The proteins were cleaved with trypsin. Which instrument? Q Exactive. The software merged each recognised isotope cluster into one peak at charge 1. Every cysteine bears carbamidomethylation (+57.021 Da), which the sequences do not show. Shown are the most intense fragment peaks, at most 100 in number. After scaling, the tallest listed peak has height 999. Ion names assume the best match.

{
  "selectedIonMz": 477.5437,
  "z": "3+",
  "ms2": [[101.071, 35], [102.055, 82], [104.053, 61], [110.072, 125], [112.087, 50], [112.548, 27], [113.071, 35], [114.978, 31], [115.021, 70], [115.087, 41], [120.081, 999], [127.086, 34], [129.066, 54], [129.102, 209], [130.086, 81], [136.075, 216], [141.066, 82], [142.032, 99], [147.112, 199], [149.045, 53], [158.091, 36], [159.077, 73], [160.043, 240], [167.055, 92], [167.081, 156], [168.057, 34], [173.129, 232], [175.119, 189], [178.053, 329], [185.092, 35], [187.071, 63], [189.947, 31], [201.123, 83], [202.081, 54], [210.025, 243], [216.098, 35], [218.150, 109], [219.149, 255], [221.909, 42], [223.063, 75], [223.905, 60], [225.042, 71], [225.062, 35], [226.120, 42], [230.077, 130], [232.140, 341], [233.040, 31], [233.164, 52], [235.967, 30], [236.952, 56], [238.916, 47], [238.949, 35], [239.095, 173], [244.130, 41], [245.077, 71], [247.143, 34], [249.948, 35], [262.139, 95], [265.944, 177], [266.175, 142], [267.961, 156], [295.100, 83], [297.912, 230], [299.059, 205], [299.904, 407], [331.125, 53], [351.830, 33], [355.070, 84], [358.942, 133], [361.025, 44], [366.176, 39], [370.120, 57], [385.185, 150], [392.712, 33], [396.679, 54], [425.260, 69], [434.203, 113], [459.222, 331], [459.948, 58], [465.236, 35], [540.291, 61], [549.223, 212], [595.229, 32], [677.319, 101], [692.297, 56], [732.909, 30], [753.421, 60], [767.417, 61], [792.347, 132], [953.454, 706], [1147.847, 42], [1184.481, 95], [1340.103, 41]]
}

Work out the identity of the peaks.
120.081  imm. F
232.140  y2+
219.149  a2+
136.075  imm. Y
549.223  y5+
175.119  y1+
792.347  y7+
434.203  y4+
677.319  y6+
1184.481  y10+
396.679  y7++
112.087  imm. R-NH3
158.091  y1-NH3+
247.143  b2+

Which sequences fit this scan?
FVNDYDKDSDGR
Match probability: 99%

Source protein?
Reticulocalbin-2 (Rcn2, Q62703), residues 238 to 249.

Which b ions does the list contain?
b2.

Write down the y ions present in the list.
y1, y2, y4, y5, y6, y7 and y10.